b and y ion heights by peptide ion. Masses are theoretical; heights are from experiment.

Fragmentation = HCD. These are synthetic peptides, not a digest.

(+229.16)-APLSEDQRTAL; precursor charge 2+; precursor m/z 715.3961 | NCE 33
203.139[30] (y2);
301.207[899] (b1);
304.187[10] (y3);
398.260[20] (b2);
460.288[30] (y4);
511.344[90] (b3);
563.806[130] (b8²⁺);
565.296[50] (y10²⁺);
588.346[999] (y5);
598.376[50] (b4);
614.330[40] (b9²⁺);
649.849[60] (b10²⁺);
703.373[50] (y6);
727.419[90] (b5);
832.416[10] (y7);
842.446[490] (b6);
919.448[40] (y8);
970.504[20] (b7);
1032.532[20] (y9);
1129.585[280] (y10)

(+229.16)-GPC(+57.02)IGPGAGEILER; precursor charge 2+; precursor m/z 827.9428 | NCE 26
175.119[999] (y1);
287.192[579] (b1);
304.162[80] (y2);
384.244[30] (b2);
417.246[90] (y3);
530.330[519] (y4);
544.275[240] (b3);
636.324[20] (y12²⁺);
657.359[699] (b4);
659.372[30] (y5);
684.851[340] (y13²⁺);
714.381[440] (b5);
716.394[110] (y6);
787.431[50] (y7);
844.452[30] (y8);
939.492[120] (b8);
941.505[220] (y9);
998.527[500] (y10);
1111.611[80] (y11);
1125.556[320] (b10);
1238.640[140] (b11);
1271.641[30] (y12);
1351.724[80] (b12);
1368.694[200] (y13);
1480.767[290] (b13)

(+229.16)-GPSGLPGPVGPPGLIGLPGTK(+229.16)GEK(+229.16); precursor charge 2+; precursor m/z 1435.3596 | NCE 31
287.192[60] (b1);
376.276[110] (y1);
471.276[50] (b3);
528.298[130] (b4);
562.340[80] (y3);
641.382[999] (b5);
738.435[60] (b6);
795.456[180] (b7);
911.564[130] (y14²⁺);
919.598[80] (y4);
940.074[100] (y15²⁺);
991.577[430] (b9);
1038.135[110] (y17²⁺);
1048.599[410] (b10);
1066.646[40] (y18²⁺);
1115.172[969] (y19²⁺);
1145.652[50] (b11);
1154.693[90] (b21²⁺);
1171.714[60] (y20²⁺);
1174.720[869] (y7);
1247.725[100] (b23²⁺);
1292.267[180] (y23²⁺);
1299.726[50] (b13);
1344.825[340] (y9);
1412.810[120] (b14);
1457.909[120] (y10);
1525.894[100] (b15);
1696.000[180] (b17);
1725.068[80] (y13);
1822.120[100] (y14);
1879.142[90] (y15)

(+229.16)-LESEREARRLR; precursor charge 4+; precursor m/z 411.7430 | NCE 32
175.119[999] (y1);
222.656[60] (y3²⁺);
224.486[140] (y5³⁺);
288.203[250] (y2);
319.534[150] (y7³⁺);
336.225[609] (y5²⁺);
343.254[619] (b1);
391.558[599] (y9³⁺);
400.746[180] (y6²⁺);
400.889[140] (b8³⁺);
422.740[280] (b5²⁺);
444.304[200] (y3);
452.923[150] (b9³⁺);
472.297[839] (b2);
487.261[450] (b6²⁺);
543.318[160] (y8²⁺);
559.329[300] (b3);
600.830[120] (b8²⁺);
688.371[280] (b4)

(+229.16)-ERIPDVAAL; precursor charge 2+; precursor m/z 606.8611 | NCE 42
132.102[90] (y1);
203.139[80] (y2);
359.213[20] (b1);
363.229[20] (b4²⁺);
420.742[999] (b5²⁺);
470.277[130] (b6²⁺);
505.795[130] (b7²⁺);
515.314[40] (b2);
541.314[30] (b8²⁺);
840.478[70] (b5);
939.546[20] (b6);
1010.583[10] (b7)

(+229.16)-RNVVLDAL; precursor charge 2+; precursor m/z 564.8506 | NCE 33
132.102[40] (y1);
203.139[60] (y2);
318.166[10] (y3);
349.729[80] (b4²⁺);
406.271[80] (b5²⁺);
463.785[999] (b6²⁺);
499.303[180] (b7²⁺);
500.314[30] (b2);
599.383[10] (b3);
698.451[40] (b4);
811.535[20] (b5);
926.562[50] (b6);
997.599[20] (b7)

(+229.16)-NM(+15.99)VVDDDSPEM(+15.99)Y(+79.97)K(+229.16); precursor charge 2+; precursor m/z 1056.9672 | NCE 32
344.213[529] (b1);
376.276[490] (y1);
491.249[380] (b2);
590.317[420] (b3);
619.305[250] (y2);
689.385[410] (b4);
766.341[240] (y3);
804.412[559] (b5);
895.383[30] (y4);
919.439[500] (b6);
1034.466[999] (b7);
1079.468[849] (y6);
1121.498[280] (b8);
1194.495[260] (y7);
1309.522[280] (y8);
1347.594[110] (b10);
1424.549[200] (y9);
1523.617[120] (y10);
1622.686[40] (y11)

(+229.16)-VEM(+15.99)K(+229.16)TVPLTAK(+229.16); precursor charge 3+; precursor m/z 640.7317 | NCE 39
329.239[250] (b1);
376.276[363] (y1);
379.752[45] (y5²⁺);
447.313[295] (y2);
458.281[182] (b2);
481.791[23] (b4²⁺);
532.315[272] (b5²⁺);
548.361[454] (y3);
581.849[227] (b6²⁺);
658.439[68] (y8²⁺);
661.445[114] (y4);
686.917[23] (b8²⁺);
758.497[999] (y5);
857.566[91] (y6);
958.613[45] (y7)

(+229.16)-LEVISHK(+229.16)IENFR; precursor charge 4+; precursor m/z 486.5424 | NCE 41
175.119[110] (y1);
322.187[30] (y2);
343.254[190] (b1);
391.563[30] (y7³⁺);
420.573[10] (y8³⁺);
422.604[20] (b7³⁺);
436.230[110] (y3);
472.297[999] (b2);
518.311[280] (y6²⁺);
565.273[110] (y4);
571.365[569] (b3);
586.841[170] (y7²⁺);
630.357[300] (y8²⁺);
678.357[190] (y5);
684.449[150] (b4);
686.899[50] (y9²⁺);
736.433[10] (y10²⁺);
754.466[30] (b9²⁺);
771.481[130] (b5);
1035.615[10] (y6)

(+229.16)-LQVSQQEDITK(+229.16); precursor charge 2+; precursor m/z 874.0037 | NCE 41
343.254[669] (b1);
376.276[360] (y1);
471.313[999] (b2);
477.323[350] (y2);
570.381[300] (b3);
590.407[310] (y3);
657.413[200] (b4);
705.434[110] (y4);
785.472[130] (b5);
834.477[90] (y5);
913.530[80] (b6);
962.536[50] (y6);
1042.573[50] (b7);
1090.594[20] (y7);
1157.600[190] (b8);
1177.626[60] (y8);
1270.684[20] (b9);
1276.695[20] (y9);
1404.753[10] (y10)

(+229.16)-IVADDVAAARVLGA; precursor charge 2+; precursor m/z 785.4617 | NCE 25
343.254[779] (b1);
442.323[370] (b2);
513.360[180] (b3);
515.330[80] (y5);
606.351[270] (b10²⁺);
628.387[699] (b4);
655.885[290] (b11²⁺);
712.427[659] (b12²⁺);
728.441[130] (y8);
740.938[250] (b13²⁺);
743.414[999] (b5);
827.510[879] (y9);
842.482[190] (b6);
942.537[699] (y10);
1057.564[130] (y11);
1128.601[320] (y12);
1227.669[500] (y13)